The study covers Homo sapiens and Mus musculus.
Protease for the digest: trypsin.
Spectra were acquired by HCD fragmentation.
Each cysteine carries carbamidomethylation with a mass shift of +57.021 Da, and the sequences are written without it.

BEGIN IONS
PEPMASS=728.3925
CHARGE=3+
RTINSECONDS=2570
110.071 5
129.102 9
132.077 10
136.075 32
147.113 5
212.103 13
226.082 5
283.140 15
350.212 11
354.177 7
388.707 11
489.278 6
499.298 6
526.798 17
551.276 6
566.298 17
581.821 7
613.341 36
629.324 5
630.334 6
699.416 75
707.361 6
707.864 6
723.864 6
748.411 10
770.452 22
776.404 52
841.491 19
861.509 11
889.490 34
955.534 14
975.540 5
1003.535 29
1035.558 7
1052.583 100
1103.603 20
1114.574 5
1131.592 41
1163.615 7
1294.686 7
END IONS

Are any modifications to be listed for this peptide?
No, nothing to report.

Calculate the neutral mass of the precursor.
2182.156 Da [(m/z − 1.00728) × 3].

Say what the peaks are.
489.28 = y4, 699.42 = y6 +PL, 350.21 = y6++, 770.45 = y7 +A, 841.49 = y8 +A, 955.53 = y9 +N, 1052.58 = y10 +P, 526.80 = y10++, 1294.69 = y12 +NQ, 499.30 = b5, 613.34 = b6 +N, 776.40 = b7 +Y, 388.71 = b7++, 889.49 = b8 +L, 1003.54 = b9 +N, 1131.59 = b10 +Q, 566.30 = b10++, 707.36 = b13++ +PNA, 1035.56 = y10-NH3, 1163.62 = y11-NH3, 581.82 = y11-H2O++, 1114.57 = b10-NH3, 748.41 = a7, 975.54 = a9, 1103.60 = a10, 212.10 = internal PN, 283.14 = internal PNA, 354.18 = internal PNAA, 136.08 = immonium Y, 707.86 = b13++ M+1

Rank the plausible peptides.
RAASLNYLNQPNAAPLQVSR
Chance of being right: 99%
Could also be: none